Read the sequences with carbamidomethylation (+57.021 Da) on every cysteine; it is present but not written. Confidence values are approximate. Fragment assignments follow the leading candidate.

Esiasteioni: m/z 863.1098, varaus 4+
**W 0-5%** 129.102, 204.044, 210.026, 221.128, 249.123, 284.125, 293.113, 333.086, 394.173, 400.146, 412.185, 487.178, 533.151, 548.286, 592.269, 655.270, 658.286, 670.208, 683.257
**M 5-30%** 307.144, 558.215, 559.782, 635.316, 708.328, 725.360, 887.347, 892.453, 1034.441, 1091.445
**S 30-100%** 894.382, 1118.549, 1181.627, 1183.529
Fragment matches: 307.144 is y_2 +CK, 548.286 is y_4 +LQ, 635.316 is y_5 +S, 892.453 is y_8 +GSL, 1118.549 is y_10 +PE, 559.782 is y_10 2+, 708.328 is y_12 2+ +CH, 894.382 is y_15 2+ +PCD, 204.044 is b_1 +[Carbamyl]-C, 333.086 is b_2 +E, 683.257 is b_5 +VNH, 887.347 is b_7 +FG, 1091.445 is b_9 +FG, 129.102 is y_1-H2O, 284.125 is int GPE, 533.151 is int PCDC, 670.208 is int PCDCH
Possible sequences: {"[Carbamyl]-CEVNHFGFGPEGCKPCDCHPEGSLSLQCK": "uncertain, 40%"}
Neutral mass: 3448.410 Da

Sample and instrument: Material from Homo sapiens was analysed. Conditions of this sample: clinical group: ovarian cancer metastasis; extract: ECM enrichment, urea solubilization, trypsin digest. Peptides were generated by digestion with trypsin. MS/MS acquired on Q Exactive.